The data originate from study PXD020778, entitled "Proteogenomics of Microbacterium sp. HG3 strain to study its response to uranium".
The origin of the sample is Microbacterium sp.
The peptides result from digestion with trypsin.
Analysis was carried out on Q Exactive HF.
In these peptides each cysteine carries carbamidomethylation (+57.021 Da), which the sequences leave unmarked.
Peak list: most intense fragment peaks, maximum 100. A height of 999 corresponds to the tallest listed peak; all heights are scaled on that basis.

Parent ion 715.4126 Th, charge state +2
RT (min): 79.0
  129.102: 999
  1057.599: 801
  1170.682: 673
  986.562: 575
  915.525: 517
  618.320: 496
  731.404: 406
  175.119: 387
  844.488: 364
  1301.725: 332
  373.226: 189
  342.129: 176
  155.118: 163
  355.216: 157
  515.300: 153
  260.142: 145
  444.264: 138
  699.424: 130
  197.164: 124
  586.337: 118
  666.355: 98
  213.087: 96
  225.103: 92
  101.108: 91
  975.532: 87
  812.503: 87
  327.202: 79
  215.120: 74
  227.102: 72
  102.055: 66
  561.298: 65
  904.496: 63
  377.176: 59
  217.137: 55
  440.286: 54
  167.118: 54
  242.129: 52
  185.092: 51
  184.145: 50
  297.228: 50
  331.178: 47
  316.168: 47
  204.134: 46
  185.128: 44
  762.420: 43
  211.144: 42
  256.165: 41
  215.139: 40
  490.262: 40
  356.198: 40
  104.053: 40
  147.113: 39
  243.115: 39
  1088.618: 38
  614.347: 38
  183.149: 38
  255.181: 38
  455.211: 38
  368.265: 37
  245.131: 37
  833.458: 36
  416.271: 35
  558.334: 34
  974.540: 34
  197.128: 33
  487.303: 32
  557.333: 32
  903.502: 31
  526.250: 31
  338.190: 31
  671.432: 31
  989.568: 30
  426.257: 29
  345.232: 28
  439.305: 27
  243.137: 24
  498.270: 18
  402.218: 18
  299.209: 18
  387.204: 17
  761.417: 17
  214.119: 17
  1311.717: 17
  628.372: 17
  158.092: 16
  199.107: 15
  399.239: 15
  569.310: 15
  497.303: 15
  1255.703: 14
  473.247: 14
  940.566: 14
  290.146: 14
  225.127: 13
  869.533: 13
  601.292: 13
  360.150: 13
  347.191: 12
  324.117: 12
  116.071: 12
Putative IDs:
* KMIAAALLGALSDR: 99%
Modifications: none; Elemental formula: C62H112N18O18S; Calculated monoisotopic mass: 1428.8123 Da; Neutral mass: 1428.811 Da
Interpreted peaks: 101.108 (a1), 104.053 (immonium M), 158.092 (y1-NH3), 175.119 (y1), 185.128 (int. IA), 214.119 (int. AAA), 217.137 (int. MI-CO), 242.129 (b2-H2O), 243.115 (b2-NH3), 245.131 (int. MI), 256.165 (int. IAA), 260.142 (b2), 290.146 (y2), 316.168 (int. MIA), 327.202 (int. IAAA), 345.232 (a3), 355.216 (b3-H2O), 356.198 (b3-NH3), 360.150 (y3-NH3), 373.226 (b3), 377.176 (y3), 387.204 (int. MIAA), 416.271 (a4), 426.257 (b4-H2O), 444.264 (b4), 487.303 (a5), 490.262 (y4), 498.270 (b5-NH3), 515.300 (b5), 561.298 (y5), 569.310 (b6-NH3), 586.337 (b6), 601.292 (y6-NH3), 618.320 (y6), 699.424 (b7), 731.404 (y7), 812.503 (b8), 844.488 (y8), 869.533 (b9), 915.525 (y9), 940.566 (b10), 986.562 (y10), 1057.599 (y11), 1170.682 (y12), 1255.703 (b13), 1301.725 (y13)